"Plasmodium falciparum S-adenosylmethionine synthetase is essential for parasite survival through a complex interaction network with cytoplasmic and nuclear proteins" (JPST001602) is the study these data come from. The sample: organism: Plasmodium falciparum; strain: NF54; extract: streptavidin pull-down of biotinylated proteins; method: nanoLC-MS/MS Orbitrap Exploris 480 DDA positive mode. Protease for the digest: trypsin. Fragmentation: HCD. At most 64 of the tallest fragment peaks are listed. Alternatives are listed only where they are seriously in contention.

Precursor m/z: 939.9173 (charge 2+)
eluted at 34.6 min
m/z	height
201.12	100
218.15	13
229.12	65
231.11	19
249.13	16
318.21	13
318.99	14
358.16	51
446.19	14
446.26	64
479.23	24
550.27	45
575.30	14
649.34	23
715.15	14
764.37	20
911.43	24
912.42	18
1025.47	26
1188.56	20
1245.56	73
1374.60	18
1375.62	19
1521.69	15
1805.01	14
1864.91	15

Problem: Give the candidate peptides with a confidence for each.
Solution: DLEFEGYNFDVATC[+57.0215]AK, 99%

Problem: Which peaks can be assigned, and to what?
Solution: 201.12 a2 | 218.15 y2 | 229.12 b2 | 358.16 b3 | 479.23 y4 | 550.27 y5 | 649.34 y6 | 764.37 y7 | 911.43 y8 | 1025.47 y9 | 1188.56 y10 | 1245.56 y11 | 1374.60 y12 | 1375.62 y12 M+1 | 1521.69 y13